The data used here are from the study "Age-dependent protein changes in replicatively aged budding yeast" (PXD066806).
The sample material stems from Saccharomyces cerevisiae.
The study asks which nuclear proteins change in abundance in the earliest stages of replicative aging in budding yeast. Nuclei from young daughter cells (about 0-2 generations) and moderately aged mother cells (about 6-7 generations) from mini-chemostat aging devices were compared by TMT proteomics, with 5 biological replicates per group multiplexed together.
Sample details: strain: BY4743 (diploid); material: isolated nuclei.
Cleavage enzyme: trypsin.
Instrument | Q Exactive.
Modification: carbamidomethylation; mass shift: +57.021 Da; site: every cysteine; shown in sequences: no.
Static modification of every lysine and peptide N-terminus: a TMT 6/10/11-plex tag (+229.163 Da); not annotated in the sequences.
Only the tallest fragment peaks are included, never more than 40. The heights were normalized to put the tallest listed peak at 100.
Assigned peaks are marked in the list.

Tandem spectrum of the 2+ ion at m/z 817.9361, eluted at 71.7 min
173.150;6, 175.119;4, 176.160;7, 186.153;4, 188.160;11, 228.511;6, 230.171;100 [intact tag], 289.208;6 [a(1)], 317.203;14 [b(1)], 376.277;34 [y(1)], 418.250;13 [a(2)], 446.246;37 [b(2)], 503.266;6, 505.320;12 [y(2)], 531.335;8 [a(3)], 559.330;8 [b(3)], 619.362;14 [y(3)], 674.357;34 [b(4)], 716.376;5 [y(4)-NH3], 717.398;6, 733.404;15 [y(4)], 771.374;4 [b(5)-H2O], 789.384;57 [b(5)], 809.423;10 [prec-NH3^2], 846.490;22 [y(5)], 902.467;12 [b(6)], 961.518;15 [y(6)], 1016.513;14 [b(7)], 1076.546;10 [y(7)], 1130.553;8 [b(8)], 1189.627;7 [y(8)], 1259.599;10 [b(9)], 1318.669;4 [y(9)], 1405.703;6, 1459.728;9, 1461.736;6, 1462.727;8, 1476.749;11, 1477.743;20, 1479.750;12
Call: SEIDDLNNEK
How sure: 0.99
Modified residues: only the fixed ones
Molecular formula: C63[13C]8H117N15[15N]2O26
Error: +0.7 ppm
Share of listed intensity explained: 80%
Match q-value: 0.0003
Protein match: Uncharacterized protein YGR130C (YGR130C, P53278)
Position in protein: 535-544
Species: Saccharomyces cerevisiae
Measured neutral mass: 1633.858 Da
Order taken from the database: none